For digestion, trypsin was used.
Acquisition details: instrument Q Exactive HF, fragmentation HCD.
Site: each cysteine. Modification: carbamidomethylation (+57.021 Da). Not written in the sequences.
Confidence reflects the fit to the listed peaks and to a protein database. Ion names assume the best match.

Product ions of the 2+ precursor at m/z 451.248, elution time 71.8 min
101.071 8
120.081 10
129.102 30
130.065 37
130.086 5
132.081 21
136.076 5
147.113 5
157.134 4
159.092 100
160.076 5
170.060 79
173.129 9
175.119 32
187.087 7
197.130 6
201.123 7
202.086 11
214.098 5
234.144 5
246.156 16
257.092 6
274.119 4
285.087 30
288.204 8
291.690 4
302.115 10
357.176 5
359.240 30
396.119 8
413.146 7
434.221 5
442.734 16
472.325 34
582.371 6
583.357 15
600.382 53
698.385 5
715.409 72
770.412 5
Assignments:
W immonium	159.092
y6	715.409
y5	600.382
y4	472.325
y1	175.119
y3	359.240
precursor-NH3++	442.734
y2	246.156
y5-NH3	583.357
b2	302.115
Q immonium	101.071
b3-NH3	413.146
int. DQL	357.176
y6-NH3	698.385
a2	274.119
Candidate sequences:
1) WDQLLAR [99%]
Mods: none | Chemical formula: C41H64N12O11 | Cleavages seen: 6 of 6 | Observed mass: 900.481 Da | Stretches of unproven order: none